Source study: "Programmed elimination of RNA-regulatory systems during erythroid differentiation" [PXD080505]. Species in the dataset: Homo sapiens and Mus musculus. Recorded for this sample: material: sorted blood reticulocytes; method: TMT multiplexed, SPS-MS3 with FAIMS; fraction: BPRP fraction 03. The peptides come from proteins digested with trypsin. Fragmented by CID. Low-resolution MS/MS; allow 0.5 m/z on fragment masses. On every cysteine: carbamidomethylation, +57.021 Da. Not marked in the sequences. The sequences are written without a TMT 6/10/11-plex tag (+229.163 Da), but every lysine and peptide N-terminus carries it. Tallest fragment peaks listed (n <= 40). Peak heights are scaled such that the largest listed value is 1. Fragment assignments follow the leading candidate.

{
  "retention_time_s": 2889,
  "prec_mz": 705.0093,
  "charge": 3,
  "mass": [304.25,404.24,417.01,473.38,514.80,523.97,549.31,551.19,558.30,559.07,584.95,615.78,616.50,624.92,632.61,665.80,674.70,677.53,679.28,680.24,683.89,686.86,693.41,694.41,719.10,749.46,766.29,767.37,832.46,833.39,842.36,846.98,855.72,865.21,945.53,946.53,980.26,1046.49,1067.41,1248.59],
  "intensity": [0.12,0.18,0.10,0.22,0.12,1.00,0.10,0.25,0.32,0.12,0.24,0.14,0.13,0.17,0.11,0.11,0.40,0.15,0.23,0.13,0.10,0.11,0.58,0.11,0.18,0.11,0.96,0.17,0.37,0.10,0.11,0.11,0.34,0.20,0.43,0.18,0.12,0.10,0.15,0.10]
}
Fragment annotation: 404.24 = y3; 551.19 = y4; 679.28 = y5; 766.29 = y6; 865.21 = y7; 980.26 = y8; 1067.41 = y9; 584.95 = y10(2+); 842.36 = y14(2+); 832.46 = b5; 945.53 = b6; 473.38 = b6(2+); 1046.49 = b7; 523.97 = b7(2+); 1248.59 = b9; 624.92 = b9(2+); 674.70 = b10(2+); 855.72 = b13(2+); 558.30 = b8-H2O(2+); 615.78 = b9-H2O(2+); 680.24 = y5 13C; 767.37 = y6 13C; 833.39 = b5 13C; 946.53 = b6 13C
Putative IDs:
* ISCELLTSDVSQM[+15.9949]NDR (high)
Modifications: oxidation on M13
Formula: C82[13C]4H146N23[15N]O33S2
Theoretical neutral mass: 2112.0030 Da
Error: +1.4 ppm
Measured neutral mass: 2112.006 Da
Cleavage: one end was not made by the enzyme